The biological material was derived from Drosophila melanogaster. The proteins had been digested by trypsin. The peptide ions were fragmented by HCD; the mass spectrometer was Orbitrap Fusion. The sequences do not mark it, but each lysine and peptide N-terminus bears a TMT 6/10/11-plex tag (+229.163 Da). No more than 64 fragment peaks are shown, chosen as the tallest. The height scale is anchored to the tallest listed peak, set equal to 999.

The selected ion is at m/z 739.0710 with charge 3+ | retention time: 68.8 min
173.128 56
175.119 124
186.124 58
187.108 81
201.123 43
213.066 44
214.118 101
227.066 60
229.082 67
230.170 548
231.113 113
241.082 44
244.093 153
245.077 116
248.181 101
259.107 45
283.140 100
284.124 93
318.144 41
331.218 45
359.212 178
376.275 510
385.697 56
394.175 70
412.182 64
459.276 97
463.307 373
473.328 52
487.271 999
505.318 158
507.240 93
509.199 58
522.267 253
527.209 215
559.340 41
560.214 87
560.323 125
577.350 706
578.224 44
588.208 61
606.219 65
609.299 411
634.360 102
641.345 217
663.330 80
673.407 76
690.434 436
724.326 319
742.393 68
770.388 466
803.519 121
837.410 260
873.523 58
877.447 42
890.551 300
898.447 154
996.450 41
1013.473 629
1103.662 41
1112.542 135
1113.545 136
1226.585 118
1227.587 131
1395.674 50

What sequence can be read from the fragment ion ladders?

The precursor ion (m/z 739.0710, charge 3+) has a neutral mass of 2214.191 Da.

From the C-terminus, the y series, with water plus one proton (19.018) as its origin:
y1 376.275: +357.257 = K(+229.16)
y2 463.307: +87.032 = S
y3 577.350: +114.043 = N
y4 690.434: +113.084 = L/I
y5 803.519: +113.085 = L/I
y6 890.551: +87.032 = S
y8 1103.662: +213.111 = maybe G + R, or N + V; order not shown
Subtract the last y ion from the whole peptide (MH+): 1111.54 = a gap, not read here

b fragments, read from the N-terminus, starting with one proton (1.007):
b1 359.212: +358.205 = E with the terminal +229.16
b2 487.271: +128.059 = Q
b4 641.345: +154.074 = maybe G + P; order not shown
b5 770.388: +129.043 = E
b6 898.447: +128.059 = Q
b7 1013.473: +115.026 = D
b8 1112.542: +99.069 = V
b9 1226.585: +114.043 = N

Given the precursor mass, the b ion at 1226.585 and the y ion at 890.551 break bonds that are 99.07 apart: V

Putting the steps together: EQ{154.074}EQDVNVSLLNSK. This is not a full sequence. Read L as L or I.

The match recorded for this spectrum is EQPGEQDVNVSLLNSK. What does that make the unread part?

154.074: PG, 154.074 by calculation
Its calculated mass is 2214.190 Da, and the precursor gives 2214.191.

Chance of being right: 0.99
Ion assignments: internal SL-CO at 173.128; internal VN-CO at 186.124; internal VS at 187.108; internal SL at 201.123; internal VN at 214.118; tag ion at 230.170; internal QD at 244.093; internal QPG at 283.140; internal PGE at 284.124; a(1) at 331.218; b(1) at 359.212; y(1) at 376.275; internal QPGE at 412.182; a(2) at 459.276; y(2) at 463.307; b(2) at 487.271; internal PGEQD at 527.209; y(3)-H2O at 559.340; y(3)-NH3 at 560.323; y(3) at 577.350; b(4) at 641.345; y(4)-NH3 at 673.407; y(4) at 690.434; a(5) at 742.393; b(5) at 770.388; y(5) at 803.519; y(6)-NH3 at 873.523; y(6) at 890.551; b(6) at 898.447; b(7)-NH3 at 996.450; b(7) at 1013.473; y(8) at 1103.662; b(8) at 1112.542; b(8) isotope at 1113.545; b(9) at 1226.585; b(9) isotope at 1227.587